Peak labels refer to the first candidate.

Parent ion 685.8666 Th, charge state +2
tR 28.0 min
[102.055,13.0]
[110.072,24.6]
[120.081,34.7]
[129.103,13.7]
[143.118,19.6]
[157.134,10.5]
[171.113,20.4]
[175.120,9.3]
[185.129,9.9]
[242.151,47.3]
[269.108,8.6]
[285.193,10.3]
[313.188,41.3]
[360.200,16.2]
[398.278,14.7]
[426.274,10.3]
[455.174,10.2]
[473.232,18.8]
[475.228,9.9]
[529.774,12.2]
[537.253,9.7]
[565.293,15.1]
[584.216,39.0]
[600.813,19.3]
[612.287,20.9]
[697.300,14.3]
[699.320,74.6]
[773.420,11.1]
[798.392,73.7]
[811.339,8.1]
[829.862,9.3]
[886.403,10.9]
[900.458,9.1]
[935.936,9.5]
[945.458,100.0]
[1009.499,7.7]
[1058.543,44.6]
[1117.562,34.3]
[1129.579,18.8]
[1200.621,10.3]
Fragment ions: 110.072 -> Imm-H, 120.081 -> Imm-F, 143.118 -> a2, 157.134 -> LA-CO internal, 171.113 -> b2, 175.120 -> y1, 185.129 -> LA internal, 242.151 -> b3, 285.193 -> a4, 313.188 -> b4, 360.200 -> y3, 398.278 -> a5, 426.274 -> b5, 473.232 -> y8^2+, 475.228 -> y4, 529.774 -> y9^2+, 565.293 -> y10^2+, 600.813 -> y11^2+, 612.287 -> y5, 699.320 -> y6, 798.392 -> y7, 945.458 -> y8, 1058.543 -> y9, 1129.579 -> y10, 1200.621 -> y11
Best candidate: GLAALFVSHDANR (confidence 99%)
Calculated monoisotopic mass: 1369.7102 Da
Mass error: +6.1 ppm
Cleavages seen: 10 of 12
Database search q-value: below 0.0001
Taxon: Nitratidesulfovibrio vulgaris
Order taken from the database: G1-L2, A11-N12
Probably mixed in: HMADEINEGFVEIHPEDAEKMGIK (4+), giving 269.108 -> b2, 455.174 -> b4, 584.216 -> b5, 697.300 -> b6, 811.339 -> b7, 1117.562 -> y10

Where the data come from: The study's record names Nitratidesulfovibrio vulgaris str. Hildenborough and Methanococcus maripaludis S2. Conditions of this sample: material: whole cells; medium: CCMA medium, anaerobic, 37 °C; time: stationary phase. Protein digestion was performed with trypsin. Spectra were acquired by HCD fragmentation; the instrument was Orbitrap Exploris 480.